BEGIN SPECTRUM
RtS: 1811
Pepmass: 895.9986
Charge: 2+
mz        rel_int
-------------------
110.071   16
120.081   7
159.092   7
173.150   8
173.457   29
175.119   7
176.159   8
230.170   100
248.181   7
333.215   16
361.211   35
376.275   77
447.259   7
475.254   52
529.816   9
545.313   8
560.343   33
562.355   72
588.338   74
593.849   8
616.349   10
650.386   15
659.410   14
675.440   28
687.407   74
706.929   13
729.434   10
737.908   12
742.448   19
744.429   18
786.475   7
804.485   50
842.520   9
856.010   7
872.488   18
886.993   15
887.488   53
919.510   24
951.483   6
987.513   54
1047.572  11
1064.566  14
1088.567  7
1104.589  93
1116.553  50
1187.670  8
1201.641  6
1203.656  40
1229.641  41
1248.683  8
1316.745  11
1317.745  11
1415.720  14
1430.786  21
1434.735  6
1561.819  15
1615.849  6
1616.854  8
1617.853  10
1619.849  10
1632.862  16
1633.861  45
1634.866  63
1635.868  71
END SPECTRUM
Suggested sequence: [+229.1629]-MNLVGQDEIWK[+229.1629] [99%]
Modifications: a TMT 6/10/11-plex tag on the N-terminus and a TMT 6/10/11-plex tag on K11; Calculated monoisotopic mass: 1789.9802 Da; Matched intensity: 70%; Bonds covered: 10 of 10; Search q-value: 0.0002
Marked peaks:
376.275	y1
562.355	y2
675.440	y3
804.485	y4
919.510	y5
1047.572	y6
1104.589	y7
1203.656	y8
1316.745	y9
1430.786	y10
361.211	b1
475.254	b2
588.338	b3
687.407	b4
744.429	b5
872.488	b6
987.513	b7
1116.553	b8
1229.641	b9
1415.720	b10
786.475	y4-H2O
333.215	a1
447.259	a2
560.343	a3
659.410	a4
1088.567	a8
1201.641	a9
886.993	precursor-H2O++
887.488	precursor-NH3++
159.092	imm(W)
230.170	cleaved tag
1317.745	y9 iso1

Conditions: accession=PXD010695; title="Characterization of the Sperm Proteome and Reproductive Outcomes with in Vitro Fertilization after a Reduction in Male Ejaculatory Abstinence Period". Species sampled: Homo sapiens. Sperm proteins digested with trypsin; label-free LC-MS/MS proteomics and analysis of lysine modifications (trimethyl, butyryl, propionyl, malonyl). Sample details: material: sperm from semen; clinical group: normal. The protease used was trypsin. Mass spectrometer Orbitrap Fusion, fragmentation HCD.